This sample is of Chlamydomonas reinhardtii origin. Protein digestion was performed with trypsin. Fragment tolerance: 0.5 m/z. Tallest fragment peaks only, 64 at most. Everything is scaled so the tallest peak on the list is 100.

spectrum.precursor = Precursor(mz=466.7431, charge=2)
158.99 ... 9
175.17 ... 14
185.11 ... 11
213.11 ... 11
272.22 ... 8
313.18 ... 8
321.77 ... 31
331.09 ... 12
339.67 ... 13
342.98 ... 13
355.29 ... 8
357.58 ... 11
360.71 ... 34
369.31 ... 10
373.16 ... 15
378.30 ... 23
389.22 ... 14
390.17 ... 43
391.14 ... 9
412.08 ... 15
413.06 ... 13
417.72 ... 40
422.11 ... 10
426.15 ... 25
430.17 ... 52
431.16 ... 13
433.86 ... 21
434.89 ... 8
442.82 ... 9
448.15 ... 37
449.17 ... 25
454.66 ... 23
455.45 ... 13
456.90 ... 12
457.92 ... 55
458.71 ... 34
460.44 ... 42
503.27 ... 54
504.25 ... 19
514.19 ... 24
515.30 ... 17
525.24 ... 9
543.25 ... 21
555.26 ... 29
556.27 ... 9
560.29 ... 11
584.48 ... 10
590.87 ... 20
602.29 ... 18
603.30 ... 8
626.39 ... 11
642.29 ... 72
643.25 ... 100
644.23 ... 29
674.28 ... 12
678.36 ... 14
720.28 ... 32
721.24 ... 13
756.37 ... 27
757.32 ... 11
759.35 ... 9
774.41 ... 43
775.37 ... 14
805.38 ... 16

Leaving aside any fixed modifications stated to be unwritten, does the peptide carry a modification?
None to report.

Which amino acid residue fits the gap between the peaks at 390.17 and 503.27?
The match is leucine or isoleucine (L/I): gap 113.10, residue mass 113.08.

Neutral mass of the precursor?
Applying (m/z − 1.00728) × 2 yields 931.472 Da.

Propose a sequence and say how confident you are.
SAGDVISQR
How sure: very high
Alternative assignments: nothing close

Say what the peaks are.
175.17  y1+
390.17  y3+
503.27  y4+
602.29  y5+
774.41  y7+
158.99  b2+
331.09  b4+
430.17  b5+
543.25  b6+
373.16  y3-NH3+
756.37  y7-H2O+
313.18  b4-H2O+
412.08  b5-H2O+
525.24  b6-H2O+
457.92  precursor-H2O++
391.14  y3+ M+1
431.16  b5+ M+1
504.25  y4+ M+1
603.30  y5+ M+1
775.37  y7+ M+1